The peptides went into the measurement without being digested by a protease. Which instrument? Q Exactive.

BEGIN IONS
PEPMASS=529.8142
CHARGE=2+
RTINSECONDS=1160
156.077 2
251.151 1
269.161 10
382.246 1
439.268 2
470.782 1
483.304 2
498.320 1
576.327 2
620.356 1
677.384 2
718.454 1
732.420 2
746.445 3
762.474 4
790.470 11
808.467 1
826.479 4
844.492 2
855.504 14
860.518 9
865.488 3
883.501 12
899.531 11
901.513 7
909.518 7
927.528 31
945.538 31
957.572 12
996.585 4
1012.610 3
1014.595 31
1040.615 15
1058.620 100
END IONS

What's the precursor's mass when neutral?
1057.614 Da [(m/z − 1.00728) × 2].

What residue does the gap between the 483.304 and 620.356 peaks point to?
The spacing comes out at 137.052. That corresponds to histidine (H), residue mass 137.059.

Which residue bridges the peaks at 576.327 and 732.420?
A difference of 156.093 is observed; it matches arginine (R), residue mass 156.101.

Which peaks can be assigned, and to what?
251.151 y2-H2O; 269.161 y2; 382.246 y3; 439.268 y4; 470.782 y8-NH3^2; 483.304 b4; 576.327 y5; 620.356 b5; 677.384 b6; 732.420 y6; 762.474 a7; 790.470 b7; 860.518 y7; 899.531 a8; 909.518 b8-H2O; 927.528 b8; 957.572 y8; 1058.620 precursor

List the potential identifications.
TPKRHGLHL (0.99)

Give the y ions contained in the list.
y2, y3, y4, y5, y6, y7 and y8.

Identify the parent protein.
DEP domain-containing protein 1A (DEPDC1, Q5TB30), residues 147 to 155.

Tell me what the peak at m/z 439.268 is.
m/z 439.268 is identified as y4, representing the last 4 residues (GLHL), charge 1+.

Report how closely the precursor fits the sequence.
The theoretical value, m/z 529.8145, yields a relative error of -0.6 ppm.